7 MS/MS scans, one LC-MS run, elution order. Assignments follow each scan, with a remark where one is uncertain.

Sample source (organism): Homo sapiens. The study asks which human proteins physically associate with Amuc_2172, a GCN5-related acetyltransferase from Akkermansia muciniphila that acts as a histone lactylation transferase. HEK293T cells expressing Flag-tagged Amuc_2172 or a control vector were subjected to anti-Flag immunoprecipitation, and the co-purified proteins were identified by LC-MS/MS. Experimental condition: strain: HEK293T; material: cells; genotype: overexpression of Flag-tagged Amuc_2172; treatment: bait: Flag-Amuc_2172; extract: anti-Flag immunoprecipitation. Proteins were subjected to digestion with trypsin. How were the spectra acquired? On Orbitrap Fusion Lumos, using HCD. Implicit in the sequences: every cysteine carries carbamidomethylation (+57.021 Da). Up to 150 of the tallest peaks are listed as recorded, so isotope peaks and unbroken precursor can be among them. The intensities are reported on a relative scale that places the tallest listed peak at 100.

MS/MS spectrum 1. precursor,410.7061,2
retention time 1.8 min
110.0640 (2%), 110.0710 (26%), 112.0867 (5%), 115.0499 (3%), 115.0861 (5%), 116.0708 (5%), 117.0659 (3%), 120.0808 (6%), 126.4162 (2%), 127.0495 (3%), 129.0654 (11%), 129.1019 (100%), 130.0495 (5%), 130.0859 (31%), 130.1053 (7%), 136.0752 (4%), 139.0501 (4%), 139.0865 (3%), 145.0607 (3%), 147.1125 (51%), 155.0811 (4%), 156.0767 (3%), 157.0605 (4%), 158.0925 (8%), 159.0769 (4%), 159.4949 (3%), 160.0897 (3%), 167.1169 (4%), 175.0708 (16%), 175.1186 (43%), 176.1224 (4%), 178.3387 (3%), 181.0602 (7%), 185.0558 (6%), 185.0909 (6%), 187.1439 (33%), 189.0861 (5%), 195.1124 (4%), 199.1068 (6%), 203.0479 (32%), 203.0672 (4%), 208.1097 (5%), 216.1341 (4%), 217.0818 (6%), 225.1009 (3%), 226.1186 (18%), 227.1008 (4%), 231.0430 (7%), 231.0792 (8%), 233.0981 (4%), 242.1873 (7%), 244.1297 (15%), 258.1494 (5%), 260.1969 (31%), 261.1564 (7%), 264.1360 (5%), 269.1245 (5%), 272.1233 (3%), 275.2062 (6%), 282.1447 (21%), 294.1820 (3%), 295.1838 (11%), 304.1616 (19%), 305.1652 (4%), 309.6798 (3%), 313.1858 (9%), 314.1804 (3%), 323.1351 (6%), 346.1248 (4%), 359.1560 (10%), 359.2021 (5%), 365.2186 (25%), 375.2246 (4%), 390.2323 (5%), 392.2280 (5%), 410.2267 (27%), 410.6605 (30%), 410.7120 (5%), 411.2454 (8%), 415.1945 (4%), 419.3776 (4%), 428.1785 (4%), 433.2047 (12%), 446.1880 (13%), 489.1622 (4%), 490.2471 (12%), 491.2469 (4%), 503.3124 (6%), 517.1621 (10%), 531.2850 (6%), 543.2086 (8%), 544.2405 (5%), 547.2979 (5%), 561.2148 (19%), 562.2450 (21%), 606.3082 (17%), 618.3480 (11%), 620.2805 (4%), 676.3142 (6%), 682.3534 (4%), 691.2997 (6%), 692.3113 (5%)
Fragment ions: y1 +K = 147.1125; y2 +L = 260.1969; y3 +D = 375.2246; y4 +K = 503.3124; y5 +D = 618.3480; y5++ = 309.6798; b2 +DS = 203.0672; b4 +DK = 446.1880; b5 +D = 561.2148; y1-H2O = 129.1019; y1-NH3 = 130.0859; y2-H2O = 242.1873; b2-H2O = 185.0558; b4-H2O = 428.1785; b5-H2O = 543.2086; a2 = 175.0708; DKD internal = 359.1560; y1-H2O iso1 = 130.1053
Proposed peptides:
1. DSDKDLK (prob. 95%)
Molecular formula: C33H57N9O15
Precursor mass error: +0.3 ppm
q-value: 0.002
Observed mass: 819.398 Da

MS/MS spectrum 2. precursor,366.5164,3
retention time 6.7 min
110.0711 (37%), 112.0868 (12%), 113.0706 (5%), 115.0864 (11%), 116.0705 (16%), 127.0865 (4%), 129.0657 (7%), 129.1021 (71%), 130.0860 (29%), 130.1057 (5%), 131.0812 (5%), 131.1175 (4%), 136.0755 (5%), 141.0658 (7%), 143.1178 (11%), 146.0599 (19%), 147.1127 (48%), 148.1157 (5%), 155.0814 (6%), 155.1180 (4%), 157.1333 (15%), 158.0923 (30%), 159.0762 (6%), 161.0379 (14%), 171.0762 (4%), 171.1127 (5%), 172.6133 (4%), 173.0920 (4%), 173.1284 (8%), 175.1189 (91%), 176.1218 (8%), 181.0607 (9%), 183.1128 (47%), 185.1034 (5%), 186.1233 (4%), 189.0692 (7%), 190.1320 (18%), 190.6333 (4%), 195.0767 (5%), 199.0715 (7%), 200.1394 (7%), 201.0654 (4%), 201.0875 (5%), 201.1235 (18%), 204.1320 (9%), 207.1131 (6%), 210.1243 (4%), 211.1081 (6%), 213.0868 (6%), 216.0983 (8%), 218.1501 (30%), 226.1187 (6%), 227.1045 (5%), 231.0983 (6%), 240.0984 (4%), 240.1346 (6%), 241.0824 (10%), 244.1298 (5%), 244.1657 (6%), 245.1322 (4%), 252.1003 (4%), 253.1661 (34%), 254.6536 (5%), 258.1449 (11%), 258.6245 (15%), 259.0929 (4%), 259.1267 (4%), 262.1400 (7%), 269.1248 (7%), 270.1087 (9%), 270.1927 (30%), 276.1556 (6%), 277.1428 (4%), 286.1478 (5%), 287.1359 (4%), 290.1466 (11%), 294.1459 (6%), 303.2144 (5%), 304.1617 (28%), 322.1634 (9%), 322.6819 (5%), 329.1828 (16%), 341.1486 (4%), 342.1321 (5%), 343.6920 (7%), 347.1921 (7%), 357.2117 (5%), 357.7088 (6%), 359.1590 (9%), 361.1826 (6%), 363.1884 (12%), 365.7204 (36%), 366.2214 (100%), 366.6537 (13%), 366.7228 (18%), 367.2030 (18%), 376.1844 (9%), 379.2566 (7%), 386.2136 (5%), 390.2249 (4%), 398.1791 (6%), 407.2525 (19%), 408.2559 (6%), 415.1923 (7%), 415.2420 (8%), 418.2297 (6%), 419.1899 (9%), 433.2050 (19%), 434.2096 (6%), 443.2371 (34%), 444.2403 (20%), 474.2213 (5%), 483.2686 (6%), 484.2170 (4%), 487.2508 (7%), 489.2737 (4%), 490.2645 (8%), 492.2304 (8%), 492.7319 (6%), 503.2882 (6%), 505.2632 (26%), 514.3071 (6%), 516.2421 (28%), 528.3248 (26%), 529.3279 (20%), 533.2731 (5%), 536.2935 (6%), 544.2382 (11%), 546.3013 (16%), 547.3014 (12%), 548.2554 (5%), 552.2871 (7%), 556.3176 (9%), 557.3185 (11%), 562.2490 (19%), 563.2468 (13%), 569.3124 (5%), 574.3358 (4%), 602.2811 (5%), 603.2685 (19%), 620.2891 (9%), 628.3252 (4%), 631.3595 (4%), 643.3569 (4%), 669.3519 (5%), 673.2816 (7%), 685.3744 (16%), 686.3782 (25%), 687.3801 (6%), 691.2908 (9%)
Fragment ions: y1 +R = 175.1189; y2 +E = 304.1617; y3 +E = 433.2050; y4 +E = 562.2490; y5 +E = 691.2908; b2 +LR = 270.1927; b3 +H = 407.2525; b3++ = 204.1320; b4 +E = 536.2935; y1-NH3 = 158.0923; y2-H2O = 286.1478; y2-NH3 = 287.1359; y3-H2O = 415.1923; y4-H2O = 544.2382; y5-H2O = 673.2816; y7-NH3++ = 484.2170; b2-NH3 = 253.1661; b2-NH3++ = 127.0865; b3-NH3 = 390.2249; a3 = 379.2566; imm H = 110.0711; imm R-NH3 = 112.0868; y1 iso1 = 176.1218; b3 iso1 = 408.2559; y3 iso1 = 434.2096
Proposed peptides:
1. LRHEEEER (prob. 99%)
Molecular formula: C44H72N16O17
Precursor mass error: +1.1 ppm
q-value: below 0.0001
Observed mass: 1096.527 Da

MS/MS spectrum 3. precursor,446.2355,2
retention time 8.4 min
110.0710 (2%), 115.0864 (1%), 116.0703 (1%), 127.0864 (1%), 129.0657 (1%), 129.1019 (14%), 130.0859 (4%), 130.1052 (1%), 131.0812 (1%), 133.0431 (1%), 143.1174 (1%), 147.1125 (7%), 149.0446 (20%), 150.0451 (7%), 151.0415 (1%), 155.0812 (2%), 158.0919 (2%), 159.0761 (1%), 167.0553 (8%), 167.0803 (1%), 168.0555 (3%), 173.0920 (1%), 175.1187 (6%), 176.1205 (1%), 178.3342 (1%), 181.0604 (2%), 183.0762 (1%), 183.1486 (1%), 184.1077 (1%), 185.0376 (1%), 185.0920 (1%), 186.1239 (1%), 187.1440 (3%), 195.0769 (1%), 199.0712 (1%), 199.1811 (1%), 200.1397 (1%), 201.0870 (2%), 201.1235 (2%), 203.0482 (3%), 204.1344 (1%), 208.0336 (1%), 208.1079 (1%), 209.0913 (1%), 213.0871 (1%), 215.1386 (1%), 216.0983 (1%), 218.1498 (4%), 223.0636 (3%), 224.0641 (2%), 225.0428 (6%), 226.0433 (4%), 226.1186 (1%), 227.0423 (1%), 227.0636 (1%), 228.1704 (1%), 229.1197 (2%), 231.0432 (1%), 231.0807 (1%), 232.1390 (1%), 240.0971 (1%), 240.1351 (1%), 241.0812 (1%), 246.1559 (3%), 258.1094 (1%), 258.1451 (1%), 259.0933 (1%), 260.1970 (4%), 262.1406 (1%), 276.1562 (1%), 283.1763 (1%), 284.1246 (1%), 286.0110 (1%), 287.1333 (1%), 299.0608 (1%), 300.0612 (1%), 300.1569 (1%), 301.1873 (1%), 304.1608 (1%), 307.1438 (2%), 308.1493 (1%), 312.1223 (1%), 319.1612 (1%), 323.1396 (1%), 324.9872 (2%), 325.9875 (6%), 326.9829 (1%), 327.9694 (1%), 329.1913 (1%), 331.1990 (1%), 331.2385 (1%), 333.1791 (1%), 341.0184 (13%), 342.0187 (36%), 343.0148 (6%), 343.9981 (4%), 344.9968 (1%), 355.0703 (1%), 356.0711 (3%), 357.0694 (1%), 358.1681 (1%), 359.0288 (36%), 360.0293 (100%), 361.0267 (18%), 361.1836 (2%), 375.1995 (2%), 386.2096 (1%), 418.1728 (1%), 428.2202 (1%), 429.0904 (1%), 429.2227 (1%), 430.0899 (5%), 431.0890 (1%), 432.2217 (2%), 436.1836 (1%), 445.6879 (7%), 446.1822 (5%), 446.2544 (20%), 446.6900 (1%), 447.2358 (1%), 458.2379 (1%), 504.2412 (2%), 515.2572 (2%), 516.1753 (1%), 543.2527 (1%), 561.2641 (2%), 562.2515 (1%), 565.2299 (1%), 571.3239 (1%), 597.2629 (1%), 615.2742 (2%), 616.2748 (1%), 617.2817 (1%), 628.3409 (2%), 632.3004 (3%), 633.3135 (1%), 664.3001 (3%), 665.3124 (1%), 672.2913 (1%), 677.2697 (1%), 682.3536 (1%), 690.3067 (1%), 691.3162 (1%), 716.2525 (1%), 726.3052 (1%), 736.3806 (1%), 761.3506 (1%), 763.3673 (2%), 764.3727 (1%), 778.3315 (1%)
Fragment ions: y1 +K = 147.1125; y2 +C = 307.1438; y3 +E = 436.1836; y4 +E = 565.2299; y5 +V = 664.3001; y6 +V = 763.3673; b2 +KV = 228.1704; y1-H2O = 129.1019; y1-NH3 = 130.0859; y3-H2O = 418.1728; imm C(cam) = 133.0431; y1-H2O iso1 = 130.1052; y2 iso1 = 308.1493; y6 iso1 = 764.3727
Proposed peptides:
1. KVVEECK (prob. 75%)
Observed mass: 890.456 Da

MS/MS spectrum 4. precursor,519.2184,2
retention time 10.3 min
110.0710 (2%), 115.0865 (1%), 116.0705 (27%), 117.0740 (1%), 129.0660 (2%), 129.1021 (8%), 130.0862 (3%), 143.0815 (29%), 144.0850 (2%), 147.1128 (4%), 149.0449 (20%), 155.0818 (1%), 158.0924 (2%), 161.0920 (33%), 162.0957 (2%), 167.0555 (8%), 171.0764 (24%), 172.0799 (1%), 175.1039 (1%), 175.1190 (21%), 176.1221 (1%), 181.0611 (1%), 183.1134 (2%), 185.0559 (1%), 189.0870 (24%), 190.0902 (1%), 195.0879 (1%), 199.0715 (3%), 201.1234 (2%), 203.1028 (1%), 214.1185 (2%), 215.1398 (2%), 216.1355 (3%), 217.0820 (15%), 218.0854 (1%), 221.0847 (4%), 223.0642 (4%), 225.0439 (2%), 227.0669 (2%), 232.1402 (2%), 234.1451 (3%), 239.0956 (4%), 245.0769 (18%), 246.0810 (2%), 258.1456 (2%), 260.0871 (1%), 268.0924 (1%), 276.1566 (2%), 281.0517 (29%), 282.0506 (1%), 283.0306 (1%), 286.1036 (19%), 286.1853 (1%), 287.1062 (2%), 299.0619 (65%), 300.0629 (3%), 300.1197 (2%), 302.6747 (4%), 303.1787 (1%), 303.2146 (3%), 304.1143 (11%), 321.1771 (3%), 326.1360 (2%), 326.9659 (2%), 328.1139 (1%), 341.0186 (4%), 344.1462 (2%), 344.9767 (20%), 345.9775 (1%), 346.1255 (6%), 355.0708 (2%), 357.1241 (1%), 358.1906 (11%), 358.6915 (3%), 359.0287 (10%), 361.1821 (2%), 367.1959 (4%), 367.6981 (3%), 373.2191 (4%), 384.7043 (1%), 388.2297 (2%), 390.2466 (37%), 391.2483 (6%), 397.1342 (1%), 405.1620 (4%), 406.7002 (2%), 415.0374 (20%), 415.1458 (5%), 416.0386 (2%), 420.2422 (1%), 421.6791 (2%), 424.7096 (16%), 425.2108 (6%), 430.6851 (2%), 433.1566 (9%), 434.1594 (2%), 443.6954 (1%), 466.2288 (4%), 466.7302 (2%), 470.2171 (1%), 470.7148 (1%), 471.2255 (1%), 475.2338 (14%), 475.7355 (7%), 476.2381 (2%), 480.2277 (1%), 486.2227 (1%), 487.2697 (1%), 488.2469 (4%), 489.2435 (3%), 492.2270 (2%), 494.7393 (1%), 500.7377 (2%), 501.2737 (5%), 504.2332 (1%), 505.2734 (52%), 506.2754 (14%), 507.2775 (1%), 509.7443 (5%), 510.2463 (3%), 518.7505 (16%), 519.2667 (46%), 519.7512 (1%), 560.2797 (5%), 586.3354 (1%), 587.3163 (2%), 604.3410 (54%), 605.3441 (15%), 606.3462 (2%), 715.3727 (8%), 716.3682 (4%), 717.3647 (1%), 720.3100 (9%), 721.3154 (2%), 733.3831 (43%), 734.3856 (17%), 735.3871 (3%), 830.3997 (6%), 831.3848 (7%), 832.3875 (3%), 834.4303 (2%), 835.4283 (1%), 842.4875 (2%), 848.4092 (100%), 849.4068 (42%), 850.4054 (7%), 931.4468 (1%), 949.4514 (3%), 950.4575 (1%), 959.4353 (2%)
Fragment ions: y1 +R = 175.1190; y2 +G = 232.1402; y3 +E = 361.1821; y4 +Q = 489.2435; y5 +A = 560.2797; y6 +C = 720.3100; b2 +ST = 189.0870; y1-NH3 = 158.0924; b2-H2O = 171.0764; b3-H2O = 300.1197; a2 = 161.0920; a2 iso1 = 162.0957; b2-H2O iso1 = 172.0799; y1 iso1 = 176.1221; b2 iso1 = 190.0902; y6 iso1 = 721.3154
Proposed peptides:
1. STECAQEGR (prob. 90%)
Molecular formula: C38H64N14O18S
Precursor mass error: -2.0 ppm
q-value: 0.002
Observed mass: 1036.422 Da
Probably co-isolated: STDEVDSKR, 2+, precursor 518.75. Ions: y2 = 303.2146; b3 = 304.1143; y3 = 390.2466; b4 = 433.1566; y4 = 505.2734; y5 = 604.3410; y6 = 733.3831; y7 = 848.4092

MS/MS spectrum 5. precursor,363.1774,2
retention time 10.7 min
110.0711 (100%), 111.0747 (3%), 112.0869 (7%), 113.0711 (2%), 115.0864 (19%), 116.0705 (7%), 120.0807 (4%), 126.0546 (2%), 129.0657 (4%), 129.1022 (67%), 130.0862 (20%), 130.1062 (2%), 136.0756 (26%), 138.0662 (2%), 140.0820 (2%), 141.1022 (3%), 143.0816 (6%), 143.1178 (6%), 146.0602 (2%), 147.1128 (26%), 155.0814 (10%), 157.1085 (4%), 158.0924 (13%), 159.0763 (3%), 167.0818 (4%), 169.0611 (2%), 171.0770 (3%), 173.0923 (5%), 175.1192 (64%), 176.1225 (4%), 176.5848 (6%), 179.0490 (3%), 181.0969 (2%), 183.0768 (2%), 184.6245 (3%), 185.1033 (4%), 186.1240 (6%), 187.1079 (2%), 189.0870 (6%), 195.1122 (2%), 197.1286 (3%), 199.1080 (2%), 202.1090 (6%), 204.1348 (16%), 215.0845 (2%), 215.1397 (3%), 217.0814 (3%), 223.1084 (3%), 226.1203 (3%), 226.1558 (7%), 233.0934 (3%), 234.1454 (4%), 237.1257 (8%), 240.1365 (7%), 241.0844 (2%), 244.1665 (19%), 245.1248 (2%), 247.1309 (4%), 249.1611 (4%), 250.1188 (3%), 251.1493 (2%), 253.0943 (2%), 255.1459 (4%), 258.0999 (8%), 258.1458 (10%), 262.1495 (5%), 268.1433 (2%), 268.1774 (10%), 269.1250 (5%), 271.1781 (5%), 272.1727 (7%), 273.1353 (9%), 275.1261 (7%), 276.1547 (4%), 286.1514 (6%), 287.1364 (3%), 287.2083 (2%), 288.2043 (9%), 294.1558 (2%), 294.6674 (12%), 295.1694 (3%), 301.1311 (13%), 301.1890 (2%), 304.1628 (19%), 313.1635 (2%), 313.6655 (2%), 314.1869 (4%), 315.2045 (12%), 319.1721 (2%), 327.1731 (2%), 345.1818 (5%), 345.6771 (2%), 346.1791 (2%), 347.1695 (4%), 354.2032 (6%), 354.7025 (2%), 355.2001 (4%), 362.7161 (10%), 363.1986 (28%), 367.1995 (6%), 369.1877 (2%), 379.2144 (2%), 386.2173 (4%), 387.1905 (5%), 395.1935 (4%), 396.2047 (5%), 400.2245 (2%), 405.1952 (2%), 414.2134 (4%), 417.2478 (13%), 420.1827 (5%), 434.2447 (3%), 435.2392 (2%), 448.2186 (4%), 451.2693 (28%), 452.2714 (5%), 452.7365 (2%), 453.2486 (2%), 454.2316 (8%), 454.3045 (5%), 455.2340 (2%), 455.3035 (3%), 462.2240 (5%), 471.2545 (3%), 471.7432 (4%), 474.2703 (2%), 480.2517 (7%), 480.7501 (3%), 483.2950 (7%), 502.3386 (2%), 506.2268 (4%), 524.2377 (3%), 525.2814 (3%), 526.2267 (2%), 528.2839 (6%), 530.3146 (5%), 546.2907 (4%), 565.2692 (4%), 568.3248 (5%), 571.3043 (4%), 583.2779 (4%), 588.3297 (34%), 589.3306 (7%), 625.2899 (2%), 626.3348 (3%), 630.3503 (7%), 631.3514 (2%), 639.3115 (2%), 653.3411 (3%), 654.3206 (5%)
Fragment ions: y1 +K = 147.1128; y2 +G = 204.1348; y3 +Y = 367.1995; y4 +S = 454.2316; y5 +E = 583.2779; y6 +A = 654.3206; b2 +AA = 143.0816; y1-H2O = 129.1022; y1-NH3 = 130.0862; y2-H2O = 186.1240; y2-NH3 = 187.1079; y5-H2O = 565.2692; a2 = 115.0864; imm Y = 136.0756; y1-H2O iso1 = 130.1062; y4 iso1 = 455.2340
Proposed peptides:
1. AAESYGK (prob. 99%)
Molecular formula: C31H48N8O12
Precursor mass error: +1.5 ppm
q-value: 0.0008
Observed mass: 724.340 Da

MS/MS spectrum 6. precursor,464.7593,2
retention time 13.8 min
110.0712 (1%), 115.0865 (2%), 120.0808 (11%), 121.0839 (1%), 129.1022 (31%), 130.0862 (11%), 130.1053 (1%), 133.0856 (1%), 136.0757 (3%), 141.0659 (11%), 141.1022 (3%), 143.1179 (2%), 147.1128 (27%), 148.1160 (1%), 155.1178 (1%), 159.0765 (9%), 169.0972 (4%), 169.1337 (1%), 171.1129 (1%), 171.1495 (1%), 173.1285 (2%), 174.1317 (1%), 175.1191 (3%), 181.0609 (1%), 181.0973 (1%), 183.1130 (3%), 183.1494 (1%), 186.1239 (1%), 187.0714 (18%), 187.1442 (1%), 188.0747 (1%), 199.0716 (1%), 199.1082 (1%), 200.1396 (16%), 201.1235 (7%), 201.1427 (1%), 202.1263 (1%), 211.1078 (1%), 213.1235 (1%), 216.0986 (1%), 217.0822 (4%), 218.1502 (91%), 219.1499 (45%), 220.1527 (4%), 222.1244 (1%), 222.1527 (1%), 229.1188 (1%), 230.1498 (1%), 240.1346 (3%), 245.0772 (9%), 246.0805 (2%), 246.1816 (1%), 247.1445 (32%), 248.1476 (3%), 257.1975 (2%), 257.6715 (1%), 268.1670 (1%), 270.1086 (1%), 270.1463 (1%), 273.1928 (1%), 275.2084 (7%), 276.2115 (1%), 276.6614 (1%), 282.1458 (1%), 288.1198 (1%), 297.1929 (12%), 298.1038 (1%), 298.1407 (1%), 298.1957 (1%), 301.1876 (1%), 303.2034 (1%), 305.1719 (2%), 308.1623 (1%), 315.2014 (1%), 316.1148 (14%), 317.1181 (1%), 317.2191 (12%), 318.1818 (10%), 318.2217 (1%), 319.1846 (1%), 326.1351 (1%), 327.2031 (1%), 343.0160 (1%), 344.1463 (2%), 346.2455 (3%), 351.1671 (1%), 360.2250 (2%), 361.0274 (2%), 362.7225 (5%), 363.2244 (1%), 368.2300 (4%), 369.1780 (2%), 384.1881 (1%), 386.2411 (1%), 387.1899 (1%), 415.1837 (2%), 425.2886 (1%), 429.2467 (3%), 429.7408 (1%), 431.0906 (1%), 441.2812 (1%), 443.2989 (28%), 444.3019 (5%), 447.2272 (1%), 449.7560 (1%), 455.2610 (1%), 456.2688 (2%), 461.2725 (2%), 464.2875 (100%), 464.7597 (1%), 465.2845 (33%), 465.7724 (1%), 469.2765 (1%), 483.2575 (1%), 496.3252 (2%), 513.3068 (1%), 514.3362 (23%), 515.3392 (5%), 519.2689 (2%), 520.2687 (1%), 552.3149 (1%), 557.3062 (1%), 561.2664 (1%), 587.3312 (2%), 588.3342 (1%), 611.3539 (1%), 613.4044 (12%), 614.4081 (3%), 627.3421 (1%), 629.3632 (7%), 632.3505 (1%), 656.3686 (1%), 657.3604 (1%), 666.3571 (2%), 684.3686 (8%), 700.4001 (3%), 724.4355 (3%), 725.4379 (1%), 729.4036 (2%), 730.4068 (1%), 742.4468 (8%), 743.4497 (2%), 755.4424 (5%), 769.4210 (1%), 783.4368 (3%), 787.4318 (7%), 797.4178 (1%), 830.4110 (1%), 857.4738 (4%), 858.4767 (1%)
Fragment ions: y1 +K = 147.1128; y2 +K = 275.2084; y3 +A = 346.2455; y4 +P = 443.2989; y4++ = 222.1527; y5 +A = 514.3362; y5++ = 257.6715; y6 +V = 613.4044; y7 +E = 742.4468; y8 +D = 857.4738; b2 +AD = 187.0714; b3 +E = 316.1148; b4 +V = 415.1837; y1-H2O = 129.1022; y1-NH3 = 130.0862; y2-H2O = 257.1975; y4-H2O = 425.2886; y7-H2O = 724.4355; y7-H2O++ = 362.7225; b3-H2O = 298.1038; a2 = 159.0765; a3 = 288.1198; a4 = 387.1899; precursor++ = 464.7597; APA internal = 240.1346; VAP internal = 268.1670; PAK internal = 297.1929; DEV-H2O internal = 326.1351; DEV internal = 344.1463; APAK internal = 368.2300; y1-H2O iso1 = 130.1053; y1 iso1 = 148.1160; b2 iso1 = 188.0747; y2 iso1 = 276.2115; PAK internal iso1 = 298.1957; b3 iso1 = 317.1181; y7-H2O++ iso1 = 363.2244; y4 iso1 = 444.3019; y5 iso1 = 515.3392; y6 iso1 = 614.4081; y7-H2O iso1 = 725.4379; y7 iso1 = 743.4497; y8 iso1 = 858.4767
Proposed peptides:
1. ADEVAPAKK (prob. 99%)
Molecular formula: C40H69N11O14
Precursor mass error: +1.6 ppm
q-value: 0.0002
Observed mass: 927.504 Da

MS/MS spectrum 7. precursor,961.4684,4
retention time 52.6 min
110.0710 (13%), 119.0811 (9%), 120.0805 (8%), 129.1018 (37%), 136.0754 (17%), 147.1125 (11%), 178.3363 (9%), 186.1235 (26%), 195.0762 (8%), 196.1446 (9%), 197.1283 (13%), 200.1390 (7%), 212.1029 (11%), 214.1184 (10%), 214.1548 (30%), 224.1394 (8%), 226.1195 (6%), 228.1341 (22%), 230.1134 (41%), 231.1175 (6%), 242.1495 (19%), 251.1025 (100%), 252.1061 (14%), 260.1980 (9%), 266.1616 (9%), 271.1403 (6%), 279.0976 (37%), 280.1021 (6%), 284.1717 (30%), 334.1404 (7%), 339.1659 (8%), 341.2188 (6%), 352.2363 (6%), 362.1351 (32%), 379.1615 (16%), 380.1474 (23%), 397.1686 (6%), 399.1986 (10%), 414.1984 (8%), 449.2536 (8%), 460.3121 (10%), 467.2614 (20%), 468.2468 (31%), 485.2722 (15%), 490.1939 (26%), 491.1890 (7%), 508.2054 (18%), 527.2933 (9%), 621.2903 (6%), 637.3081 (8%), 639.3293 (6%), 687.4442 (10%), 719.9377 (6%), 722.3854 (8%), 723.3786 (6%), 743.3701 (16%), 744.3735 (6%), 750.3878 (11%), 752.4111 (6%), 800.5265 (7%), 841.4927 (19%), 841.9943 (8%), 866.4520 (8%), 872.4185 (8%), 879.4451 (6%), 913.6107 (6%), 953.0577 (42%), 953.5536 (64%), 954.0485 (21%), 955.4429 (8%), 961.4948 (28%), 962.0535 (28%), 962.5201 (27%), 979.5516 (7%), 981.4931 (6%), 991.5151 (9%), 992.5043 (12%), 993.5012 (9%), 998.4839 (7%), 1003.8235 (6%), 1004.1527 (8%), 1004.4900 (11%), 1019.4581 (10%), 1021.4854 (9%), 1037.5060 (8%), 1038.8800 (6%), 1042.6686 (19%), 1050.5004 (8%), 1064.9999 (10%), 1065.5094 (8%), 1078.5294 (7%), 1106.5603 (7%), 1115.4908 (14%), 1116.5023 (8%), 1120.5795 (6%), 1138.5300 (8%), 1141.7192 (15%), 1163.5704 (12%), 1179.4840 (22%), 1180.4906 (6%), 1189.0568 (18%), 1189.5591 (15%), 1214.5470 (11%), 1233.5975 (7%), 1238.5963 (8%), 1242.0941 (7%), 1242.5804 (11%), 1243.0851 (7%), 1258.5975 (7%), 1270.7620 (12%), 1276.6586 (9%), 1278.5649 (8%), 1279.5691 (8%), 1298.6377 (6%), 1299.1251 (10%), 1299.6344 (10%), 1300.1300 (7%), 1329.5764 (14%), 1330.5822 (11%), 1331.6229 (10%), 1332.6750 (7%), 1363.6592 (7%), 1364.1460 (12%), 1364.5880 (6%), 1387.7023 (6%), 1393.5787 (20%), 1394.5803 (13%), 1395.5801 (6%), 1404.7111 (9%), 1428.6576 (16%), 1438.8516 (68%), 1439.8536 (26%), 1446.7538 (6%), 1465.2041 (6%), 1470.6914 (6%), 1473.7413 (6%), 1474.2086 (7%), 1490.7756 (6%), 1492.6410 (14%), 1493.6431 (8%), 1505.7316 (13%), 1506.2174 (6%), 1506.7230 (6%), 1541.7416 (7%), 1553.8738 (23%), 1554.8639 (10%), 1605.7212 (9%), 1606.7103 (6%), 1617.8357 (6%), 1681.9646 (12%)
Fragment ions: y1 +K = 147.1125; y2 +H = 284.1717; y3 +D = 399.1986; y4 +K = 527.2933; y6 +SE = 743.3701; y7 +E = 872.4185; y8 +M[+15.9949] = 1019.4581; y9 +C = 1179.4840; y10 +V = 1278.5649; y11 +D = 1393.5787; y12 +V = 1492.6410; y13 +I = 1605.7212; y17++ = 1037.5060; y21++ = 1242.0941; y22++ +L = 1298.6377; y26+++ = 1003.8235; b2 +DY = 279.0976; b3 +T = 380.1474; b4 +Q = 508.2054; b5 +I = 621.2903; b24++ = 1332.6750; y1-H2O = 129.1018; y2-H2O = 266.1616; y10-CH4SO = 1214.5470; y11-CH4SO = 1329.5764; y21-NH3++ = 1233.5975; b3-H2O = 362.1351; b4-H2O = 490.1939; b27-H2O++ = 1541.7416; a2 = 251.1025; NVG internal = 271.1403; NIL internal = 341.2188; GNLE internal = 414.1984; imm H = 110.0710; imm Y = 136.0754; a2 iso1 = 252.1061; b2 iso1 = 280.1021; y6 iso1 = 744.3735; y26+++ iso1 = 1004.1527; y26+++ iso2 = 1004.4900; y9 iso1 = 1180.4906; y10 iso1 = 1279.5691; y11-CH4SO iso1 = 1330.5822; y11 iso1 = 1394.5803; y11 iso2 = 1395.5801; y12 iso1 = 1493.6431
Proposed peptides:
1. DYTQINVGNLELSANHNILQIVDVCM[+15.9949]ESEKDHK (prob. 99%)
Molecular formula: C162H260N46O58S2
Precursor mass error: +5.0 ppm
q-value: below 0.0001
Observed mass: 3841.844 Da